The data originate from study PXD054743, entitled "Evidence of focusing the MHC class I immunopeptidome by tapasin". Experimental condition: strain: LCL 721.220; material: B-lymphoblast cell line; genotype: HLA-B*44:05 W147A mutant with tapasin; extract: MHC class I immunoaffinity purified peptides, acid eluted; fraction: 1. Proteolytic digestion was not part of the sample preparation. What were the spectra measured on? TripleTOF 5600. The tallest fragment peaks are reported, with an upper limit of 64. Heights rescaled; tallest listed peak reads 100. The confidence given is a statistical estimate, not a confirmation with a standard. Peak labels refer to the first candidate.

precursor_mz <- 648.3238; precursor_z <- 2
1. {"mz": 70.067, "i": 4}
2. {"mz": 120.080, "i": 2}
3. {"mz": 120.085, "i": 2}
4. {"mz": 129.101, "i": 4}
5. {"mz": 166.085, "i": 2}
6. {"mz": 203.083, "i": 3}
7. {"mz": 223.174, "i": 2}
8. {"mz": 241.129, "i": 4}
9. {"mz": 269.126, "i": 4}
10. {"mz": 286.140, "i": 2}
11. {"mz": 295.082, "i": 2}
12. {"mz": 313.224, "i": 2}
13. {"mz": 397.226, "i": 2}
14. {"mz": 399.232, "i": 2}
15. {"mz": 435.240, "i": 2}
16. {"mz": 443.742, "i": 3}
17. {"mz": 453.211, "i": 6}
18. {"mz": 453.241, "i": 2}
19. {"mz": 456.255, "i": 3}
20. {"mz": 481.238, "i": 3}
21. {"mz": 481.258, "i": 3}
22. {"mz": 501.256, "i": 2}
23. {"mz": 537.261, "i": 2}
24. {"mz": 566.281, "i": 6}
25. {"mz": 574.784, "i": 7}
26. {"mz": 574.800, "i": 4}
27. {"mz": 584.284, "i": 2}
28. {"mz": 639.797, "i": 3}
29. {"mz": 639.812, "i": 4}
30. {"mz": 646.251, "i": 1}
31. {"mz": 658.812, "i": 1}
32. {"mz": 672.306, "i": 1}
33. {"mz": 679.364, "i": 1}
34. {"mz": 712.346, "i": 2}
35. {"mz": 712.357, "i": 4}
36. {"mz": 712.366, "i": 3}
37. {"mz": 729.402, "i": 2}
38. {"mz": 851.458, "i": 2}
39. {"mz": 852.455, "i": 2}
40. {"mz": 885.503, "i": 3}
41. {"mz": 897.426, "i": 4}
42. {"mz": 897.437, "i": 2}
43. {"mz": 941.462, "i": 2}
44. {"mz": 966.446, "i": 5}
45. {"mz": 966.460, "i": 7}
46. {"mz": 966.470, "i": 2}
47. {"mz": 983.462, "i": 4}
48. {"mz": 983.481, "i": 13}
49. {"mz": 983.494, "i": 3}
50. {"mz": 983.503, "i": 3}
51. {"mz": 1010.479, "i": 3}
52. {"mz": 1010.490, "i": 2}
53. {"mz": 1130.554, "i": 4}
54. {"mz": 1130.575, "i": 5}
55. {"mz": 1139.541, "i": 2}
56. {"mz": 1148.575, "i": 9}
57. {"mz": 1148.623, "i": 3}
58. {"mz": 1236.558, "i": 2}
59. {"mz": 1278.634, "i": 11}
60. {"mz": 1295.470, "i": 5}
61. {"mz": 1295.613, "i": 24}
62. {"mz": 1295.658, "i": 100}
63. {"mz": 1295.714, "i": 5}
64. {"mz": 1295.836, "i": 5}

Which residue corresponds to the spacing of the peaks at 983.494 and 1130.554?
It works out to 147.060, which fits phenylalanine (F) (residue mass 147.068).

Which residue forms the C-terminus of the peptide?
Phenylalanine, symbol F.

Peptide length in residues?
10 residues.

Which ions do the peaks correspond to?
70.067	imm P
120.080	imm F
166.085	y1
269.126	b2-NH3
399.232	b3
566.281	y4-H2O
584.284	y4
639.812	prec-NH3++
712.366	b6
897.426	y7
966.460	b8-NH3
983.494	b8
1010.490	y8
1130.554	b9
1139.541	y9

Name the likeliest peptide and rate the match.
REIPSERDFF, probability 0.99

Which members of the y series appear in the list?
y1, y4, y7, y8 and y9.

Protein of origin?
Thioredoxin domain-containing protein 9 (TXNDC9, O14530), residues 74 to 83.